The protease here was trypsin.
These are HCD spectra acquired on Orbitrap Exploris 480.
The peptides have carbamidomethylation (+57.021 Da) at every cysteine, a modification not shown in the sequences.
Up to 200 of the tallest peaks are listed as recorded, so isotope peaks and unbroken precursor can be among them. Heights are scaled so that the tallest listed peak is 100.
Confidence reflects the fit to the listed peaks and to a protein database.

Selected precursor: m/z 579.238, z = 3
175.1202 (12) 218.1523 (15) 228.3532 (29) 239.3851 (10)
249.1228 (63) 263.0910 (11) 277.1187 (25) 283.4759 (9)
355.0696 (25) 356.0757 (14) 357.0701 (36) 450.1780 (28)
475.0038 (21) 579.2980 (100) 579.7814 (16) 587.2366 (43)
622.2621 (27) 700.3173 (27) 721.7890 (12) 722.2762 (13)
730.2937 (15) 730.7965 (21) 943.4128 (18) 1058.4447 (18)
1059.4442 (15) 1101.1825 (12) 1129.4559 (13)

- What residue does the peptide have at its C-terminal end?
  Arginine, written R.

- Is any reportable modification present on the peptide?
  No modifications to list.

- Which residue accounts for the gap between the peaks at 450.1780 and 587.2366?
  Gap: 137.0586 | Match: histidine (H) | Residue mass: 137.0589

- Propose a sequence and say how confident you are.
  - FESENADNEIHCDR, probability 0.99

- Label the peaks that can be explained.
  y1+ +R (175.12); y3+ +CD (450.18); y4+ +H (587.24); y5+ +I (700.32); y7+ +NE (943.41); y8+ +D (1058.44); y9+ +A (1129.46); y10++ +N (622.26); y12++ +SE (730.29); b2+ +FE (277.12); y12-NH3++ (721.79); a2+ (249.12); y12++ isotope (730.80); y8+ isotope (1059.44)

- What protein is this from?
  Multimerin-1 (Mmrn1, B2RPV6), residues 1154 to 1167.

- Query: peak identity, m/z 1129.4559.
  m/z 1129.4559 represents y9+, namely the last 9 residues (ADNEIHCDR), charge 1+.